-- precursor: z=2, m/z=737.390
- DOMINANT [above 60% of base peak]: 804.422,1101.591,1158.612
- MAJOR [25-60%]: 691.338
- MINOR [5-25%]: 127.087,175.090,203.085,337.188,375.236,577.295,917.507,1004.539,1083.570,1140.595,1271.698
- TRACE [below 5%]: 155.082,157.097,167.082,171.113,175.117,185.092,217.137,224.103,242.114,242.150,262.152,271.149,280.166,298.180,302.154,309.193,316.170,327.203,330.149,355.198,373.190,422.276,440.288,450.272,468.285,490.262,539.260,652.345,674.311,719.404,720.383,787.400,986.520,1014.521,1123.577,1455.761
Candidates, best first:
  AMIGPSILNSDLSR [99%]
Mods: none | Matched intensity: 90% | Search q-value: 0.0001 | Protein match: Ribulose-phosphate 3-epimerase (LOC113500441, A0A7E5W8R5) | Residues: 7-20 | Organism: Trichoplusia ni | Measured neutral mass: 1472.765 Da | Residues whose order the peaks leave open: A1-M2
Labelled peaks:
175.117 y1
262.152 y2
375.236 y3
490.262 y4
577.295 y5
691.338 y6
804.422 y7
917.507 y8
1004.539 y9
1101.591 y10
1158.612 y11
1271.698 y12
203.085 b2
316.170 b3
373.190 b4
674.311 y6-17
787.400 y7-17
986.520 y9-18
1140.595 y11-18
539.260 b6-18
652.345 b7-18
175.090 a2
127.087 int. GP-28
155.082 int. GP
157.097 int. PS-28
167.082 int. PS-18
171.113 int. IG
185.092 int. PS
224.103 int. GPS-18
242.114 int. GPS
302.154 int. MIG
355.198 int. IGPS

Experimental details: Organisms in this study: Spodoptera frugiperda and Trichoplusia ni. Sample details: strain: High Five; material: cells; extract: tryptic peptides, high pH reversed-phase prefractionated; method: MaxQuant Andromeda peak list, HCD FTMS. The protease used was trypsin. Fragment peaks have been charge-reduced to 1+ wherever their charge could be determined.